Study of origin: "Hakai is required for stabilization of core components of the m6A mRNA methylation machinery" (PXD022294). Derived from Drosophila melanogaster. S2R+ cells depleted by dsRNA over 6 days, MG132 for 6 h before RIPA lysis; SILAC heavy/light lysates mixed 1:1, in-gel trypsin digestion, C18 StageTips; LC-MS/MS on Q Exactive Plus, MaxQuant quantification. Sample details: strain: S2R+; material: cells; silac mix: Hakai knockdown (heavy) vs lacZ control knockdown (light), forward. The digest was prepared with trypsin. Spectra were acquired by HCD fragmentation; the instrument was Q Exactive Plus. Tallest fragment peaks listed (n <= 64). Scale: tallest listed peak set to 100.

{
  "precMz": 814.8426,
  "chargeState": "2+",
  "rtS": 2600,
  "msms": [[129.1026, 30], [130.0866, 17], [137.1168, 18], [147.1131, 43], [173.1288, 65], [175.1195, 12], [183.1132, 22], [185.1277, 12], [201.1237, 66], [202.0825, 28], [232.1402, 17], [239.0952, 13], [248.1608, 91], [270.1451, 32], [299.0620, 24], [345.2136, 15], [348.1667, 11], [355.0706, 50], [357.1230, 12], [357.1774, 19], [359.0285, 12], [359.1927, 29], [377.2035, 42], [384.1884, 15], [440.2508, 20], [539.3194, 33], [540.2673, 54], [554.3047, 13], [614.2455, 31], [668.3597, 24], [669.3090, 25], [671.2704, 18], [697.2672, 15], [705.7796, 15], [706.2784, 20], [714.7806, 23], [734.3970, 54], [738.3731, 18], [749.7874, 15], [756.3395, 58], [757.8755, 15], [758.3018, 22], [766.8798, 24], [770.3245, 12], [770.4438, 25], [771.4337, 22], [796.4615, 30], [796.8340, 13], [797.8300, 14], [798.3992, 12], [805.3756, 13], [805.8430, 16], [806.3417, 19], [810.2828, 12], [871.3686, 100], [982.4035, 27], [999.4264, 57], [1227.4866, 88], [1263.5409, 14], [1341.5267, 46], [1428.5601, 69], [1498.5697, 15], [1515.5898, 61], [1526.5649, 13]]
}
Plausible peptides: {"ISSNC(nem)QDSEYETK": "99%"}
Chemical formula: C66H101N17O29S
Precursor error: +2.1 ppm
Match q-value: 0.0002
Source protein: LD44506p (Tbc1d22, Q95RC5)
Protein positions: 209-221
Measured neutral mass: 1627.671 Da
Order not fixed by the main ion series: none
Peak assignments: 147.1131 = y1 | 248.1608 = y2 | 377.2035 = y3 | 540.2673 = y4 | 669.3090 = y5 | 756.3395 = y6 | 871.3686 = y7 | 999.4264 = y8 | 1227.4866 = y9 | 614.2455 = y9++ | 1341.5267 = y10 | 671.2704 = y10++ | 1428.5601 = y11 | 714.7806 = y11++ | 1515.5898 = y12 | 201.1237 = b2 | 129.1026 = y1-H2O | 130.0866 = y1-NH3 | 359.1927 = y3-H2O | 982.4035 = y8-NH3 | 705.7796 = y11-H2O++ | 1498.5697 = y12-NH3 | 749.7874 = y12-NH3++ | 183.1132 = b2-H2O | 270.1451 = b3-H2O | 384.1884 = b4-H2O | 173.1288 = a2 | 805.8430 = parent-H2O++ | 202.0825 = internal SN | 357.1230 = internal C(nem)Q | 706.2784 = y11-H2O++ 13C | 806.3417 = parent-H2O++ 13C